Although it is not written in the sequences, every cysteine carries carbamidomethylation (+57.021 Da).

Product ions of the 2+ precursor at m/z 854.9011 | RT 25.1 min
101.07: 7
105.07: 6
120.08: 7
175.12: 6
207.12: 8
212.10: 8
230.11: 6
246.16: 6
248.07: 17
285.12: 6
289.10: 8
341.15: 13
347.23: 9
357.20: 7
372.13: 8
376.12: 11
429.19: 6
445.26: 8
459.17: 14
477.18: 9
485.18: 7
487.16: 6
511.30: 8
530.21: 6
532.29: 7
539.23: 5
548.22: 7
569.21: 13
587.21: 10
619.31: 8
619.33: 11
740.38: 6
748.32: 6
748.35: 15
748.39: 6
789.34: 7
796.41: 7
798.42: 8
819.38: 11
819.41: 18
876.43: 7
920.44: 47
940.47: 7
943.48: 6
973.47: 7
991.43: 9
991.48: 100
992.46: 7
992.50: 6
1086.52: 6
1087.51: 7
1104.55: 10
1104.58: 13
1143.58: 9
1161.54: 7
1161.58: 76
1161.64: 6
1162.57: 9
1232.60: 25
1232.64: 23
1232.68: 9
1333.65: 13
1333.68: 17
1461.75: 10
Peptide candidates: {"SCQTAGIATAESSAQAR": "confident, 99%"}
PTMs: only the fixed ones
Calculated mass: 1707.7846 Da
Error: +1.8 ppm
Bond coverage: 12 of 16
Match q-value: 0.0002
Protein: Cytoplasmic dynein 2 intermediate chain 2 (Dync2i2, Q5U4F6)
Organism: Mus musculus
Precursor neutral mass: 1707.788 Da
Stretches of unproven order: S1-C2, A14-R17
Peak identities: y(4) 445.26; y(5) 532.29; y(6) 619.31; y(7) 748.35; y(8) 819.38; y(9) 920.44; y(10) 991.48; y(11) 1104.58; y(12) 1161.58; y(13) 1232.64; y(14) 1333.68; y(15) 1461.75; b(2) 248.07; b(3) 376.12; b(4) 477.18; b(5) 548.22; y(10)-H2O 973.47; y(12)-H2O 1143.58; b(4)-H2O 459.17; b(5)-H2O 530.21; int(QT-H2O) 212.10; int(QT) 230.11; imm(Q) 101.07

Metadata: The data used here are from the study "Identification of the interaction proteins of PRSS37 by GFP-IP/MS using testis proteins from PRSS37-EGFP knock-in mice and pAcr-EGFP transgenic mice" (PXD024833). The sample is from Mus musculus. The sample: material: testis; genotype: PRSS37-EGFP knock-in heterozygous; extract: anti-GFP immunoprecipitation. The sample was digested using trypsin. The experiment used TripleTOF 5600 as its mass spectrometer.